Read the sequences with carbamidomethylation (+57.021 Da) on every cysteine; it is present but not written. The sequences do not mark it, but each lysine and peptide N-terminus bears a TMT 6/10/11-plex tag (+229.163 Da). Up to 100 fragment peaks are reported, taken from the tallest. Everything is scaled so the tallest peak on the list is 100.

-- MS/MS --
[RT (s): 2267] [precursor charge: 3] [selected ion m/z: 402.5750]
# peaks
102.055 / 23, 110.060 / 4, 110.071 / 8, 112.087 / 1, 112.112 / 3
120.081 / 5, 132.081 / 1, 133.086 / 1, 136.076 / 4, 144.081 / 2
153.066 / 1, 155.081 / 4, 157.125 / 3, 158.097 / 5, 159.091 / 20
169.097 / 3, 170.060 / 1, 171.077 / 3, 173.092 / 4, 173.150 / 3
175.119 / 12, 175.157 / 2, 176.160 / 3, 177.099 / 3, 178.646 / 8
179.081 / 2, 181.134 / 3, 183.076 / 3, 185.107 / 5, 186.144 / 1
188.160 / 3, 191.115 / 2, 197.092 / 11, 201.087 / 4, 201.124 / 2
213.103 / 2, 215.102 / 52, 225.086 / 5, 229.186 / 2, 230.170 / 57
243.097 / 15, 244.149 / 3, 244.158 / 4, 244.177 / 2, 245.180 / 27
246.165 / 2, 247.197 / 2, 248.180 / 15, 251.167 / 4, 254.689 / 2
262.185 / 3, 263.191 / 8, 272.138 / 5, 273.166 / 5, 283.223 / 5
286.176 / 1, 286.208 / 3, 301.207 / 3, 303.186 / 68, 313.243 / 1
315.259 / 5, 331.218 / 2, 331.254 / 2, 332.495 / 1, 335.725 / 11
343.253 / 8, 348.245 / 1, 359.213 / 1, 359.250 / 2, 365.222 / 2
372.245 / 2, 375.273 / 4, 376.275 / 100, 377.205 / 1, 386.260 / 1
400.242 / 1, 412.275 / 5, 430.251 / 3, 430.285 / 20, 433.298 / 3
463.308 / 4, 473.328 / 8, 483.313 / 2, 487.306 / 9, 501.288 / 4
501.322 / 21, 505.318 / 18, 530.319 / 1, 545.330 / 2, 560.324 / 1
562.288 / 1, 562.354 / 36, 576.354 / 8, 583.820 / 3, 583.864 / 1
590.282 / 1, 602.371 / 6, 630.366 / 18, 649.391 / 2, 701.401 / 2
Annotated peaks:
ion	m/z
y1 +K	376.28
y2 +E	505.32
y3 +A	576.35
b1 +L	343.25
b2 +S	430.29
b3 +A	501.32
b4 +E	630.37
b5 +A	701.40
y1-NH3	359.25
y2-H2O	487.31
y2-H2O 2+	244.16
b2-H2O	412.28
b3-H2O	483.31
a1	315.26
a3	473.33
a4	602.37
imm(E)	102.06
intact tag	230.17
Interpretation: LSAEAEK (prob. 0.98)
Formula: C47[13C]8H94N10[15N]2O17
Monoisotopic mass: 1204.7069 Da
Precursor error: -3.1 ppm
Protein match: Plectin (Plec, Q9QXS1)
Residues: 1188-1194
Precursor neutral mass: 1204.703 Da
Order not fixed by the main ion series: none

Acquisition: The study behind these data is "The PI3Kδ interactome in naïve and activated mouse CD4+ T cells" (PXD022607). The sample was sourced from Mus musculus. Sample details: material: CD4+ T cell blasts; extract: streptavidin affinity purification; mixed: p110δ-AviTag vs control pull-down, unstimulated vs TCR-stimulated. Cleaved with trypsin. Fragmentation by HCD; spectra measured on Q Exactive Plus.